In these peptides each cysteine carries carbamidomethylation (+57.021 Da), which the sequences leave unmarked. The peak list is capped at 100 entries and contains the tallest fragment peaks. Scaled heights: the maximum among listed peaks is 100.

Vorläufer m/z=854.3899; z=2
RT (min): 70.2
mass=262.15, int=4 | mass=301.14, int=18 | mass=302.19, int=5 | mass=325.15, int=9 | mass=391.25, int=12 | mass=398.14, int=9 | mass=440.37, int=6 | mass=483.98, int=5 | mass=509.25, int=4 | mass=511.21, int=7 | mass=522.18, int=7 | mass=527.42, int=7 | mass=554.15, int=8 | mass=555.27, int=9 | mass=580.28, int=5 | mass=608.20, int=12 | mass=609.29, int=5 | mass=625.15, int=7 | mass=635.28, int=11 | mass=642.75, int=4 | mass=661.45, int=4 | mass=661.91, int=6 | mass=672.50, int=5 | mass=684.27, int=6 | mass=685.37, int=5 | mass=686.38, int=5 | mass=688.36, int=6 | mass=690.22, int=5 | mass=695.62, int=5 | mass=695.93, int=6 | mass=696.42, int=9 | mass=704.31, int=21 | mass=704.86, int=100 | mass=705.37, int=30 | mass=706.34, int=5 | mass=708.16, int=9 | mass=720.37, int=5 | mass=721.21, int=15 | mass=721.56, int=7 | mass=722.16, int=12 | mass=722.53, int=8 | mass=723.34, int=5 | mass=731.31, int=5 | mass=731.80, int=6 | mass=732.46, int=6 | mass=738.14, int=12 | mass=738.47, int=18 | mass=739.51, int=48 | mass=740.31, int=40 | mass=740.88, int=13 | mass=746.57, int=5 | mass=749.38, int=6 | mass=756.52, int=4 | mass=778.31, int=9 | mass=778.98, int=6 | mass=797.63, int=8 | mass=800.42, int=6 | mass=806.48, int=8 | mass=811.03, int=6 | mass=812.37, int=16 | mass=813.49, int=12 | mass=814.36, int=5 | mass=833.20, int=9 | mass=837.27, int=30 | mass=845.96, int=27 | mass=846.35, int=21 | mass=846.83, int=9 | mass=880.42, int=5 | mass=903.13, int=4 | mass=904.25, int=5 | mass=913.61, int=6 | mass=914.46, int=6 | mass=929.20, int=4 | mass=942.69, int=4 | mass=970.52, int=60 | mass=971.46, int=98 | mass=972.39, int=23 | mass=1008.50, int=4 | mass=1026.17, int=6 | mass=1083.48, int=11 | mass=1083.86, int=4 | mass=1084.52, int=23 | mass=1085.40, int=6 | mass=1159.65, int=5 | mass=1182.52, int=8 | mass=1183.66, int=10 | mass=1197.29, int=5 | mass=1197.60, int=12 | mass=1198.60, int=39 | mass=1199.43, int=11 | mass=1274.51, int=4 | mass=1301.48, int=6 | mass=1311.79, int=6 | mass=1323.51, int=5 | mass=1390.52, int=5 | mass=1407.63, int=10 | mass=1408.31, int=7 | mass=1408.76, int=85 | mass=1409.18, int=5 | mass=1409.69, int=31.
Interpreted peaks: 262.15 (y2); 301.14 (b3); 391.25 (y3); 398.14 (b4); 511.21 (b5); 608.20 (b6-17); 609.29 (b6-17 isotope); 704.31 (y12^2+); 720.37 (b7-18); 738.47 (b7); 797.63 (y14^2+); 812.37 (y6); 970.52 (y8); 1008.50 (b10-17); 1083.48 (y9); 1197.60 (y10); 1407.63 (y12)
Proposed peptide: NDAPINLGTEEYESR [very strong]
Molecular formula: C71H110N20O29
Calculated mass: 1706.7748 Da
Mass error: -5.6 ppm
Share of listed intensity explained: 18%
Backbone bonds with an ion: 9 of 14
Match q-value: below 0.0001
Residues the ladder does not order: D2-A3, G8-T9, E10-Y12, S14-R15

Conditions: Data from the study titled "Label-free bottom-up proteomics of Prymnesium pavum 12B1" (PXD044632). The biological material was derived from Prymnesium parvum. Experimental condition: strain: 12B1; material: lyophilized cell pellet; extract: tryptic peptides (urea/SDS lysate). Enzyme: trypsin. Spectra were recorded on Orbitrap Fusion using CID fragmentation. Fragment m/z values are accurate only to about 0.5.